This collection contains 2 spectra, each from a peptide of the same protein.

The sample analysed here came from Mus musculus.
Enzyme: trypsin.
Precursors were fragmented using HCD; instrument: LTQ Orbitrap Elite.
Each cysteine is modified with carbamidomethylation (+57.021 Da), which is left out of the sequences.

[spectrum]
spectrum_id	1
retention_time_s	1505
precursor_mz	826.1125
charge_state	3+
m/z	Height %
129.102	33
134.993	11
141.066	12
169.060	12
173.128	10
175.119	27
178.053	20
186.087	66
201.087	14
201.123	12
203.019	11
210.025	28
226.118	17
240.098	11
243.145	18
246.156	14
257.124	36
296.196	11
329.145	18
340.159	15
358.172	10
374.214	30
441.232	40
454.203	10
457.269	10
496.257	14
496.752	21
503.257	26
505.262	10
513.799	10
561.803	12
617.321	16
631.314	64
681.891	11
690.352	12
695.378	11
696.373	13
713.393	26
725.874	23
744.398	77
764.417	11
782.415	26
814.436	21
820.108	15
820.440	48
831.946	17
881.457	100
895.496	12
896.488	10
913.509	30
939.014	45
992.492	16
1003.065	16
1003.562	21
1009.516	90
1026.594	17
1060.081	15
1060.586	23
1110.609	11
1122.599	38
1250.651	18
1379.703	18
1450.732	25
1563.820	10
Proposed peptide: ANATNKLTVIAEQIQHLQEQAR, 0.99
Assigned peaks:
169.060: b2-NH3
173.128: int. TV-CO
175.119: y1
186.087: b2
201.087: int. AE
201.123: int. TV
240.098: b3-NH3
243.145: int. NK
246.156: y2
257.124: b3
329.145: int. AEQ
340.159: b4-H2O
358.172: b4
374.214: y3
441.232: y7++
454.203: b5-H2O
496.257: y8-H2O++
496.752: y8-NH3++
503.257: y4
505.262: y8++
513.799: b10++
561.803: y9++
617.321: y10-NH3++
631.314: y5
690.352: y11++
695.378: b7-H2O
696.373: b7-NH3
713.393: b7
725.874: y12++
744.398: y6
764.417: y20+++
782.415: y13++
814.436: b8
820.108: precursor-H2O+++
820.440: precursor-NH3+++
831.946: y14++
881.457: y7
895.496: b9-H2O
896.488: b9-NH3
913.509: b9
939.014: y16++
992.492: y8-NH3
1003.065: y17++
1003.562: y17++ isotope
1009.516: y8
1026.594: b10
1060.081: y18++
1060.586: y18++ isotope
1110.609: y19++
1122.599: y9
1250.651: y10
1379.703: y11
1450.732: y12
1563.820: y13

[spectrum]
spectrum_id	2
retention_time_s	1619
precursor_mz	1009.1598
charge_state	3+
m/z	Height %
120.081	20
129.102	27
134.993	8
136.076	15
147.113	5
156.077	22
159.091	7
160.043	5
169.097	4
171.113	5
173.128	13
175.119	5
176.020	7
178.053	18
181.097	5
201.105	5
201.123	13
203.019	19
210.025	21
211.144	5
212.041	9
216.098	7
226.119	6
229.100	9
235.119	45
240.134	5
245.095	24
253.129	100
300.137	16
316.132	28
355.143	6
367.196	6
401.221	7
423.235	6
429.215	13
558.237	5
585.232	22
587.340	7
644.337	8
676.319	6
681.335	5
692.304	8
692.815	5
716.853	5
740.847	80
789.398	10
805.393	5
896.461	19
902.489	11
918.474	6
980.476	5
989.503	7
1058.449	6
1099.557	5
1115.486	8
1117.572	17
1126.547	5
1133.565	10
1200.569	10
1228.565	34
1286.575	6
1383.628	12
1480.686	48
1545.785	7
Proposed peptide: IGMMDKLLSQPM(ox)ALPPCTEPTFQGLPH, 0.95
Assigned peaks:
120.081: F immonium
156.077: y1
171.113: b2
173.128: int. LS-CO
201.123: int. LS
211.144: int. LP
216.098: int. SQ
226.119: int. QP
235.119: y2-H2O
245.095: int. PM(ox)
253.129: y2
316.132: int. PM(ox)A
355.143: int. PPC
423.235: y4
429.215: int. PM(ox)AL
585.232: int. PPCTE
644.337: int. PTFQGL
676.319: b6
681.335: b12++
716.853: b13++
740.847: y13++
789.398: b7
896.461: y8
902.489: b8
1099.557: b10-H2O
1117.572: b10
1126.547: y10
1286.575: y11
1383.628: y12
1480.686: y13
1545.785: b14

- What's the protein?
  Uncharacterized protein C1orf50 homolog (Q5EBG8).

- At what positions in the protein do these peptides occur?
  ANATNKLTVIAEQIQHLQEQAR (72-93), IGMMDKLLSQPMALPPCTEPTFQGLPH (173-199).

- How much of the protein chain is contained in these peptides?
  The peptides include 49 of the 199 residues of the protein (25%).